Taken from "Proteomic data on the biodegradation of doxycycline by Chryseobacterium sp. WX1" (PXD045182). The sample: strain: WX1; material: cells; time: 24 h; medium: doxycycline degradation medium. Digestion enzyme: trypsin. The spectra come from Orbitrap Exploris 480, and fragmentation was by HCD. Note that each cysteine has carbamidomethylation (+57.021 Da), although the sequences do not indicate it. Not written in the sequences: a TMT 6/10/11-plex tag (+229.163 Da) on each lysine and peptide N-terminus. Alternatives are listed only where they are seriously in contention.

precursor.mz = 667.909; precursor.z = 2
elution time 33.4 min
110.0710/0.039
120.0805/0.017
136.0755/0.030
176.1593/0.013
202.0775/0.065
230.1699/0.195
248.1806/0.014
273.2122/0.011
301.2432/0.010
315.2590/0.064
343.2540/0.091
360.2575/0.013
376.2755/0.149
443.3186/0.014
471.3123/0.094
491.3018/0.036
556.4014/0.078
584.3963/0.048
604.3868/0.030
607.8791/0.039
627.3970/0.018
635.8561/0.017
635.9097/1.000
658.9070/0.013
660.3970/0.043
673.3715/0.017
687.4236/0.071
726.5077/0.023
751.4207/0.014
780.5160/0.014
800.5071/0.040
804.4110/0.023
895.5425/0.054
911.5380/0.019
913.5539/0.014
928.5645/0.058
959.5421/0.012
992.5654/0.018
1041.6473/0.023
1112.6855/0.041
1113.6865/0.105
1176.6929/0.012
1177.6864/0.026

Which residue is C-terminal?
K, lysine.

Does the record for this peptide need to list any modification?
Yes (oxidation on M4).

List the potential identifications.
IQIM(+15.99)IDK
Conf.: firm, 99%

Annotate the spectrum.
230.17 (tag ion), 315.26 (a1), 343.25 (b1), 376.28 (y1), 443.32 (a2), 471.31 (b2), 491.30 (y2), 556.40 (a3), 584.40 (b3), 604.39 (y3), 635.91 (prec-CH4SO^2+), 658.91 (prec-H2O^2+), 687.42 (y4-CH4SO), 751.42 (y4), 780.52 (b5-CH4SO), 800.51 (y5-CH4SO), 895.54 (b6-CH4SO), 928.56 (y6-CH4SO), 959.54 (b6), 992.57 (y6)

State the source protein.
Aconitate hydratase (AOB46_09480, A0A0N1KS13, Chryseobacterium indologenes), residues 656 to 662 (other genes whose proteins hold it: 5).

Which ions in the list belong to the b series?
b1, b2, b3 and b6.

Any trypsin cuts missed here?
No missed cleavages.

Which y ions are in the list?
y1, y2, y3, y4 and y6.